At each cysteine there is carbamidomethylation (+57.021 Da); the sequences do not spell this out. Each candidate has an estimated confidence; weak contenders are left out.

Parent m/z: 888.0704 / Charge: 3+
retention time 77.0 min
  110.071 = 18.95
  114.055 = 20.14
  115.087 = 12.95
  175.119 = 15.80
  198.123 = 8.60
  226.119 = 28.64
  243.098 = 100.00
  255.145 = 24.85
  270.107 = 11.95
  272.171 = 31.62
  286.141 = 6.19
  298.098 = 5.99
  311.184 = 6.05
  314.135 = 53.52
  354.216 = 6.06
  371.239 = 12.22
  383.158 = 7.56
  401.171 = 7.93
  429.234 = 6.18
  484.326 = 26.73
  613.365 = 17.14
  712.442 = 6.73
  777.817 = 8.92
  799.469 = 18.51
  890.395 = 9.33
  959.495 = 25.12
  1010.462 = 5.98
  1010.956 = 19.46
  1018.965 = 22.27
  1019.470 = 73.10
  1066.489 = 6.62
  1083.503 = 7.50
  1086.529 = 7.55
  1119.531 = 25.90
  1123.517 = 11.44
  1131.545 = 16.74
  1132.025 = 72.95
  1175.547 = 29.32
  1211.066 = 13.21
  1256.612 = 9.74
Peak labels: y1 175.12, y2 272.17, y3 371.24, y4 484.33, y5 613.37, y6 712.44, y7 799.47, y8 959.50, y9 1119.53, y16²⁺ 1018.97, b1 114.06, b2 243.10, b3 314.14, b4 401.17, y2-NH3 255.15, y3-NH3 354.22, y16-NH3²⁺ 1010.46, b4-H2O 383.16, a3 286.14, internal PQ-CO 198.12, internal PQ 226.12, internal CH 298.10, internal PGR 311.18, internal SVEI 429.23, immonium H 110.07
Assignment: (ac)-AEASPQPGRYFCHCCSVEIVPR
Confidence: 0.99
Mods: acetylation on the N-terminus; Formula: C113H172N34O35S3; Calculated mass: 2661.1886 Da; Mass error: +0.3 ppm; Cleavages seen: 14 of 21; Precursor neutral mass: 2661.189 Da

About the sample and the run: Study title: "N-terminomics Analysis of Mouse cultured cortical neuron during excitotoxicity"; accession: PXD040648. The analysed material came from Mus musculus. RIPA lysates, acetone precipitation, reduction/alkylation, light/heavy formaldehyde dimethylation, 1:1 mixing, trypsin digestion, polyglycerol-aldehyde negative selection of N-terminal peptides (TAILS), SDB-RPS desalting, fractionation, LC-MS/MS on LTQ-Orbitrap. Sample conditions: strain: C57BL/6; material: primary cortical neurons (embryonic, 7 days in vitro); medium: neurobasal medium with B27; extract: N-terminal peptide enrichment (TAILS); fraction: fraction 1. Enzyme used for proteolysis: trypsin. Peptides were fragmented with HCD and the spectra were recorded on LTQ Orbitrap.